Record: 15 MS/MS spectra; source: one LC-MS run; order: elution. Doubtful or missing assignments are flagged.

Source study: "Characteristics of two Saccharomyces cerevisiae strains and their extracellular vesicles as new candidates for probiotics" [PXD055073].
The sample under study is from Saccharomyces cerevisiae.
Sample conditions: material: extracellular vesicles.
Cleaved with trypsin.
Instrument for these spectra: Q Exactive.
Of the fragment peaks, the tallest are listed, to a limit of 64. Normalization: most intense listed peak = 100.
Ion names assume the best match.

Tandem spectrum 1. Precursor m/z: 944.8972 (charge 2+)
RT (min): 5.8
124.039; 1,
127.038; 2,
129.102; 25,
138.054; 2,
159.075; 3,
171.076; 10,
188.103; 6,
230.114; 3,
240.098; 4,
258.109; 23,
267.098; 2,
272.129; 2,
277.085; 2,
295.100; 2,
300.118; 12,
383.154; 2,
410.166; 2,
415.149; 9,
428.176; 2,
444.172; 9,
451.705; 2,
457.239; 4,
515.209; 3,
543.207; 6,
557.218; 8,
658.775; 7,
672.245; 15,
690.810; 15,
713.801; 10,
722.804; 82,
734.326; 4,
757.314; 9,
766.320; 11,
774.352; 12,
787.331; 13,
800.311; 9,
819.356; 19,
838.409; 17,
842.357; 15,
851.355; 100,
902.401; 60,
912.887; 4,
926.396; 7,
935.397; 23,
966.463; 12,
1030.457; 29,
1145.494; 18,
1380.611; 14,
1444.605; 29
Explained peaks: -
Top candidate: unidentified

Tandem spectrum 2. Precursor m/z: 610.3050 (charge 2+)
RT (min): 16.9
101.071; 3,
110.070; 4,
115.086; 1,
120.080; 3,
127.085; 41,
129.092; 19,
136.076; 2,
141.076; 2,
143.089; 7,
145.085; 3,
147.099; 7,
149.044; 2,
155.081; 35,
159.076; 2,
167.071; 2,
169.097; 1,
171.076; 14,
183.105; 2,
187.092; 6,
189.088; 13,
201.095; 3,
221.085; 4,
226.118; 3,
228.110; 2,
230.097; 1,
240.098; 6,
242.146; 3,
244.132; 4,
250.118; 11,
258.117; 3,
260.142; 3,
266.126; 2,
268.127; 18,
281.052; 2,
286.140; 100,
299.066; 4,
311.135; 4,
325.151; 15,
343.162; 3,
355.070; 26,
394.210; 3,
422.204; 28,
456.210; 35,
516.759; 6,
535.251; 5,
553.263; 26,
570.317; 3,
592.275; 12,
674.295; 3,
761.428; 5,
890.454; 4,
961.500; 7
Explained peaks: -
Top candidate: none found

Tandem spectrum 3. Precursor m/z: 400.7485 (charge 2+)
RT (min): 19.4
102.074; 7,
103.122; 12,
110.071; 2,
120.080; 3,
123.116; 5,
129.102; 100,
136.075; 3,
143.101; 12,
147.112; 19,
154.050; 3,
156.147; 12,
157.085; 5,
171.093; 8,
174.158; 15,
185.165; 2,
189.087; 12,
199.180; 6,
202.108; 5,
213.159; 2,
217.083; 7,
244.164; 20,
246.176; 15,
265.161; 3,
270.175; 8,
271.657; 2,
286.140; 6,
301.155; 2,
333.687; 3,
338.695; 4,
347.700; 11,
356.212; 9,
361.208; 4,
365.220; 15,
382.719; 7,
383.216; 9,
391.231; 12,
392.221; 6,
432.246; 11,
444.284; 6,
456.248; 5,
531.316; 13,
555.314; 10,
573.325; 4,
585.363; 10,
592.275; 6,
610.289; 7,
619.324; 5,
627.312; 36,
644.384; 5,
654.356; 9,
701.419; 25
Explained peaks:
ion	m/z
y1 +K	147.11
y3 +DV	361.21
y4 +A	432.25
y5 +V	531.32
y7 +GL	701.42
b6	555.31
a2	129.10
VAD internal	286.14
Top candidate: VGLVADVK (95%)

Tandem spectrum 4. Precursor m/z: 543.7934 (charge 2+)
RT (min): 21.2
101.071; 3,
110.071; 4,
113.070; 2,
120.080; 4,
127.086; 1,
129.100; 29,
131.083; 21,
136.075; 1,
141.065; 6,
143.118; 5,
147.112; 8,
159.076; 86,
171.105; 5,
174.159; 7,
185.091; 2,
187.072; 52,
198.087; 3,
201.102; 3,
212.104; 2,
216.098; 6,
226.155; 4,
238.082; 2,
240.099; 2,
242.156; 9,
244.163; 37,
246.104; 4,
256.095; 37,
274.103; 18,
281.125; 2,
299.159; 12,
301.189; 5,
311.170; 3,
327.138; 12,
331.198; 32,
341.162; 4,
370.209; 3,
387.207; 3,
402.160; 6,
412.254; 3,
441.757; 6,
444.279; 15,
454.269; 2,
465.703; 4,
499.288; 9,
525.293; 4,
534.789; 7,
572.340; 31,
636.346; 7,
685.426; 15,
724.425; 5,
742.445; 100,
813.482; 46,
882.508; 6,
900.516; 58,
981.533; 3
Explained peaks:
ion	m/z
y1 +K	147.11
y2 +P	244.16
y5 +LNT	572.34
y6 +I	685.43
y7 +G	742.45
b4	402.16
y1-H2O	129.10
y2-H2O	226.16
y7-H2O	724.43
y9-H2O	981.53
precursor-H2O++	534.79
QGIL internal	412.25
imm Q	101.07
Top candidate: SEQGILNTPK (80%)

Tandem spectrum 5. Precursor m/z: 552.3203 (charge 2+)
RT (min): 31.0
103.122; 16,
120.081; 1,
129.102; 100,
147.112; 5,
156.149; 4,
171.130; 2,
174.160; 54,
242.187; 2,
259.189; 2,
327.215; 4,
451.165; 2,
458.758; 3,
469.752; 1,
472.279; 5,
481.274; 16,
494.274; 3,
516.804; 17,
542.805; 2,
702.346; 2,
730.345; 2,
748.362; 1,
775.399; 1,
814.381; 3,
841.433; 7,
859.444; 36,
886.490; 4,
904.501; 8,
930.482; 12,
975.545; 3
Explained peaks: -
Top candidate: unknown

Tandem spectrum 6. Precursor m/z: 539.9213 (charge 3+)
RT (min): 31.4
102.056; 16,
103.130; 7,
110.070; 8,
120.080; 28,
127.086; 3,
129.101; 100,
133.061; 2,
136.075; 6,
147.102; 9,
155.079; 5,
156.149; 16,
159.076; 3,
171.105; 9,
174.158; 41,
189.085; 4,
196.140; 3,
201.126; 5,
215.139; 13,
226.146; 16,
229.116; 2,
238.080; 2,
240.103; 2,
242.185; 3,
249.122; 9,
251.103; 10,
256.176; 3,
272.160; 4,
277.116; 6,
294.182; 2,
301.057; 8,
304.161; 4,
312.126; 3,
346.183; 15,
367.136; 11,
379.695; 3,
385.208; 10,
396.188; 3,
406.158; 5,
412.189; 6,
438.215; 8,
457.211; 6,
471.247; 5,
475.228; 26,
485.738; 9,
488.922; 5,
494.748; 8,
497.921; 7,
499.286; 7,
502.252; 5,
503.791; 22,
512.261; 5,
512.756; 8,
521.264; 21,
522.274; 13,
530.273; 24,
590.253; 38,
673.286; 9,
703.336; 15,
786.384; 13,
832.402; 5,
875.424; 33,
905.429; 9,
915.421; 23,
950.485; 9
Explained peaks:
ion	m/z
y3 +GNR	346.18
y4 +E	475.23
y5 +D	590.25
y6 +L	703.34
b7	786.38
b8 +E	915.42
y4-H2O	457.21
a2	251.10
LELD internal	471.25
imm E	102.06
imm H	110.07
imm Y	136.08
Top candidate: DYIHSGLELDEGNR (90%)

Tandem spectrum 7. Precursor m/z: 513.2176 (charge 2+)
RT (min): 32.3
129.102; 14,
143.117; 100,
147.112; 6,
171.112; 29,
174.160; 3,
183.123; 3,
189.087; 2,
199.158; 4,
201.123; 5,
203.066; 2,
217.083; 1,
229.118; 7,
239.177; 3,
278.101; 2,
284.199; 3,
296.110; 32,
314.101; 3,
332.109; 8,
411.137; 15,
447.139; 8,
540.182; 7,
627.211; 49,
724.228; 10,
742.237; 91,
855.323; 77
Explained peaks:
ion	m/z
y1 +K	147.11
y2 +C[Methylthio]	296.11
y3 +D	411.14
y4 +E	540.18
y5 +S	627.21
y6 +D	742.24
y7 +L	855.32
b2 +GL	171.11
b3 +L	284.20
y1-H2O	129.10
y2-H2O	278.10
y6-H2O	724.23
a2	143.12
SE-CO internal	189.09
LD-CO internal	201.12
DS internal	203.07
SE internal	217.08
LD internal	229.12
DSE-H2O internal	314.10
DSE internal	332.11
DSED internal	447.14
Top candidate: GLLDSEDC[Methylthio]K (99%)

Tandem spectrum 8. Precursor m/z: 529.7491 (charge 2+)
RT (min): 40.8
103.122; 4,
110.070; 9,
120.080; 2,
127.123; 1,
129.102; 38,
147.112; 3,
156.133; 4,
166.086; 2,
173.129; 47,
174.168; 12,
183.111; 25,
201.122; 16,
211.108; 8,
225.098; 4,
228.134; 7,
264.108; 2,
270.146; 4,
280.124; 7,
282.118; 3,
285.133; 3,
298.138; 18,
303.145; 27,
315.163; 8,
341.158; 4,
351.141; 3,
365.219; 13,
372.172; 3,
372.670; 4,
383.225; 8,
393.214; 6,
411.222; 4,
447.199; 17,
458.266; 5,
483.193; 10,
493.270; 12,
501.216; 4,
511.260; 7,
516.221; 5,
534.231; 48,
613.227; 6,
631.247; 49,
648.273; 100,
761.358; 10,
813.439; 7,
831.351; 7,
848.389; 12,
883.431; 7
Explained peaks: -
Top candidate: no confident match

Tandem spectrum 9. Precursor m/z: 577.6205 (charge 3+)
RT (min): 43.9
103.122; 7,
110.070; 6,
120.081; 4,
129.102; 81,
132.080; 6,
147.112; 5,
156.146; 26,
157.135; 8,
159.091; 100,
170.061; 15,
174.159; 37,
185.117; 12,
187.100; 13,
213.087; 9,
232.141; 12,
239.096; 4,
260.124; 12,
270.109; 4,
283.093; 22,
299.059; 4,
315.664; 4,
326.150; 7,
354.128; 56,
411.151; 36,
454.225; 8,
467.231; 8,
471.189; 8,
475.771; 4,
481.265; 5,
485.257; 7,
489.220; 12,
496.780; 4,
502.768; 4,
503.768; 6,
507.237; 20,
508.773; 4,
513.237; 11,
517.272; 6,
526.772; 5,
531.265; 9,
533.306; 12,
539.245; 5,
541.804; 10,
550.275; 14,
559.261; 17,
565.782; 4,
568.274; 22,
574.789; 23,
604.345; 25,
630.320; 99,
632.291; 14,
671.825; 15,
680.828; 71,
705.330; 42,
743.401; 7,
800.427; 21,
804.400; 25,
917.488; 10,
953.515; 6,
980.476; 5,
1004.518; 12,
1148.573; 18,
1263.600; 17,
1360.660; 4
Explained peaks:
ion	m/z
y3 +YER	467.23
y4 +T	568.27
y5 +H	705.33
y6 +V	804.40
y7 +L	917.49
y8 +S	1004.52
y8++	502.77
y10 +GS	1148.57
y10++	574.79
y11 +D	1263.60
y11++	632.29
y12 +P	1360.66
y12++	680.83
y12+++	454.23
y10-H2O++	565.78
y12-H2O++	671.83
a2	157.14
PDG internal	270.11
imm H	110.07
imm W	159.09
Top candidate: LAWPDGSSLVHTYER (99%)

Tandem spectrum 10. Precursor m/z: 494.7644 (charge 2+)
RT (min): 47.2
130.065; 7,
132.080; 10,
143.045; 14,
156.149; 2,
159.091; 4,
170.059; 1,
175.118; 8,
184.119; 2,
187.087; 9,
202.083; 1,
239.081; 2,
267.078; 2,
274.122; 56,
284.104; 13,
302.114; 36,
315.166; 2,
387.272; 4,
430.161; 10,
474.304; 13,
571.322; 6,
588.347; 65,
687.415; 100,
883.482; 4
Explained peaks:
ion	m/z
y1 +R	175.12
y3 +LV	387.27
y4 +S	474.30
y5 +N	588.35
y6 +V	687.42
b2 +DW	302.11
y5-NH3	571.32
b2-H2O	284.10
a2	274.12
NS internal	202.08
NSL internal	315.17
imm W	159.09
Top candidate: DWVNSLVR (99%)

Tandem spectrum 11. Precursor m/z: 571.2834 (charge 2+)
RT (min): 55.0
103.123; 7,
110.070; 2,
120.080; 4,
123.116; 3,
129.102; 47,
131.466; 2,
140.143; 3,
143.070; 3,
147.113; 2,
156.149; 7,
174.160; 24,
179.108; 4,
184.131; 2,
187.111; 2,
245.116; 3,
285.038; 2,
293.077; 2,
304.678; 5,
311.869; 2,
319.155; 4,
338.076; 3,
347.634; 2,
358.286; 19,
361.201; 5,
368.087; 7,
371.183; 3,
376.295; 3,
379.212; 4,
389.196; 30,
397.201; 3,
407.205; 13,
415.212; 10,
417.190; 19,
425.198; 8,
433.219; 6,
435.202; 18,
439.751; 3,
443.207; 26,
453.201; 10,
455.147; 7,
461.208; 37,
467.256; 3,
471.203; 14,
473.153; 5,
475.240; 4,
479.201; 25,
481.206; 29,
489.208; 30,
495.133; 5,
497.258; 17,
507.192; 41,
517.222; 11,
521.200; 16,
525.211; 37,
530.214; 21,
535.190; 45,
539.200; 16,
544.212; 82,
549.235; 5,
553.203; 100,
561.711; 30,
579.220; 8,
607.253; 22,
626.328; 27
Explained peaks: -
Top candidate: no confident match

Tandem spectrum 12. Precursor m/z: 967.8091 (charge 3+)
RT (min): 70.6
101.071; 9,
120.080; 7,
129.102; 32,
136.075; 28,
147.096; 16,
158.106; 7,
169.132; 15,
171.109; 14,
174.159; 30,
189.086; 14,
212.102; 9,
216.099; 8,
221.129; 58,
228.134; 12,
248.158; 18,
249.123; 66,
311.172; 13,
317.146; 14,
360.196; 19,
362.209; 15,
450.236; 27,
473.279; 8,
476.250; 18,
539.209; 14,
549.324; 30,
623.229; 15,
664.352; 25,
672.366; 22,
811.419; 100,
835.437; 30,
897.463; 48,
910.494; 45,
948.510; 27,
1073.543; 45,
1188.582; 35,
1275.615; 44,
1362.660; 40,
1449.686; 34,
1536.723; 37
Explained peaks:
ion	m/z
y2 +TK	248.16
y5 +TSL	549.32
y6 +D	664.35
y7 +F	811.42
y8 +V	910.49
y9 +Y	1073.54
y10 +D	1188.58
y11 +S	1275.62
y12 +S	1362.66
y13 +S	1449.69
y14 +S	1536.72
b2 +TF	249.12
b3 +I	362.21
b4 +N	476.25
b6 +PV	672.37
b7 +Y	835.44
b8 +L	948.51
y1-H2O	129.10
a2	221.13
TS internal	189.09
NP internal	212.10
SQ internal	216.10
IN internal	228.13
NPV internal	311.17
TSQ internal	317.15
PVYL internal	473.28
imm Q	101.07
imm F	120.08
imm Y	136.08
Top candidate: TFINPVYLTSQTSSSSDYVFDTSLTK (99%)

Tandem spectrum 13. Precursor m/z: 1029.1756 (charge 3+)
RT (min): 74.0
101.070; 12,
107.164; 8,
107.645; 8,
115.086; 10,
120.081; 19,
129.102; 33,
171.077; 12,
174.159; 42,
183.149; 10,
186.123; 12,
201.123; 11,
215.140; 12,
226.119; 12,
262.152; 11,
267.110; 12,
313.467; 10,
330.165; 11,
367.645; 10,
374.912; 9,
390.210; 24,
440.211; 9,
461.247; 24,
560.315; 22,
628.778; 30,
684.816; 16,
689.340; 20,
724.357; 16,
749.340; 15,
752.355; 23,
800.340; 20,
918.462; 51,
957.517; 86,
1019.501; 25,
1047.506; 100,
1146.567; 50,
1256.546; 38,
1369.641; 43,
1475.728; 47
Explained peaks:
ion	m/z
y2 +SR	262.15
y4 +GA	390.21
y5 +A	461.25
y6 +V	560.32
y9 +TQE	918.46
y10 +E	1047.51
y11 +V	1146.57
y14 +TDL	1475.73
b2 +EH	267.11
b7	752.36
b11	1256.55
b11++	628.78
b12 +L	1369.64
b13++ +Q	749.34
a7	724.36
IT internal	215.14
ITD internal	330.17
imm Q	101.07
imm F	120.08
Top candidate: EHVSEGIENNFLQITDLVETQEVAGASR (90%)

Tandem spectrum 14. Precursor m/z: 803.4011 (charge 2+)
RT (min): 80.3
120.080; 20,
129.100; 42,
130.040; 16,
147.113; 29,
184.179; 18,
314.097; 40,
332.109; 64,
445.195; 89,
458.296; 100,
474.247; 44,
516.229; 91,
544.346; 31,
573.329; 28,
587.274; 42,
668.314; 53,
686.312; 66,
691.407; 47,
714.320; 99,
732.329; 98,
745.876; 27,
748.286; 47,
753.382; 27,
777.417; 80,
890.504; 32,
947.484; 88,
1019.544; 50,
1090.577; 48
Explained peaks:
ion	m/z
y1 +K	147.11
y4 +PTL	458.30
y5 +D	573.33
y7 +GF	777.42
y8 +L	890.50
y9 +E	1019.54
y10 +A	1090.58
b3 +[Acetyl]-SSD	332.11
b4 +L	445.20
b5 +A	516.23
b6 +A	587.27
b3-H2O	314.10
imm F	120.08
Top candidate: [Acetyl]-SSDLAAELGFDPTLK (99%)

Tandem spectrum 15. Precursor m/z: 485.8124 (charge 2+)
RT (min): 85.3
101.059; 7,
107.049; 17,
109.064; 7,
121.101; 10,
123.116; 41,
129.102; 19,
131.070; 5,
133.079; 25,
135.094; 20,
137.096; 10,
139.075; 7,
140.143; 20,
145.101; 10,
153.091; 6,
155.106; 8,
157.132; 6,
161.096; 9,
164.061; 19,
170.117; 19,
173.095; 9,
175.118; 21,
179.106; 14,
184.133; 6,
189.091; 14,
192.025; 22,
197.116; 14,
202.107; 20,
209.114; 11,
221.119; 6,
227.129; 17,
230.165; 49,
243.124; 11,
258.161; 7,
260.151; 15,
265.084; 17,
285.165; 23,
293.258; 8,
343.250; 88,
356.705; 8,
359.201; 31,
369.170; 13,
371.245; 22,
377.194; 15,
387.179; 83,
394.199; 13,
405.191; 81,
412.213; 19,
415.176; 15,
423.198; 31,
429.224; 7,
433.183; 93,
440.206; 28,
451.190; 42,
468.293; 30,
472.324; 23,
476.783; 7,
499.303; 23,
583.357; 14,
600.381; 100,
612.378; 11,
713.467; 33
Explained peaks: -
Top candidate: unknown